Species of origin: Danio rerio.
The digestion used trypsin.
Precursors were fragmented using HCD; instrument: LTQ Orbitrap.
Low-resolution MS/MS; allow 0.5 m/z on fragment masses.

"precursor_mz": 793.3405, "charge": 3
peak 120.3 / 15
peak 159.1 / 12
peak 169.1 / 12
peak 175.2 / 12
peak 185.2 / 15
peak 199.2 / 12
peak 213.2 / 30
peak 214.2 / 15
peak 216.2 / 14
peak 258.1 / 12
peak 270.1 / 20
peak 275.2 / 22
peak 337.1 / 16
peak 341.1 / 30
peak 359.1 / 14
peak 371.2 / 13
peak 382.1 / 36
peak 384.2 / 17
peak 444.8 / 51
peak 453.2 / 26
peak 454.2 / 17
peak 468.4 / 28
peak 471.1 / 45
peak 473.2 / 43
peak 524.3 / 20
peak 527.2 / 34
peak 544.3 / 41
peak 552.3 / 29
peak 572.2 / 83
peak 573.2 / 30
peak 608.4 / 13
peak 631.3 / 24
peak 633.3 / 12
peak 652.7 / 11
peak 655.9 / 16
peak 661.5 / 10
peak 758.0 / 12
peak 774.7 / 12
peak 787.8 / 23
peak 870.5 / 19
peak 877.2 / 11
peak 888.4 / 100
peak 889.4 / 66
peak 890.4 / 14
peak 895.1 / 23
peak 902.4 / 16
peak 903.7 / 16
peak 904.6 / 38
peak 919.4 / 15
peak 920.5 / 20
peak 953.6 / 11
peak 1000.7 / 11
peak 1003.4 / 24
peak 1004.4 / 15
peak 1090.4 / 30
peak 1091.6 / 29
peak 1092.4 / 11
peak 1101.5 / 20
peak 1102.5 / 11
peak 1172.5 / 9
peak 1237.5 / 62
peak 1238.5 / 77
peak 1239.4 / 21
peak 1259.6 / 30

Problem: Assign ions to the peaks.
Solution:
- b2, 199.2
- b3-18, 341.1
- b3, 359.1
- y7^2, 444.8
- y4, 468.4
- b4, 473.2
- b5, 572.2
- b5+i, 573.2
- y5, 631.3
- y7, 888.4
- y7+i, 889.4
- y17^2, 953.6
- y8, 1003.4
- y8+i, 1004.4
- y9, 1090.4
- y10, 1237.5

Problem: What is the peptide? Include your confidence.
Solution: {"[-17.0265]-QSC[+57.0215]NVPATNSVFSDPC[+57.0215]YGTYK": "confident"}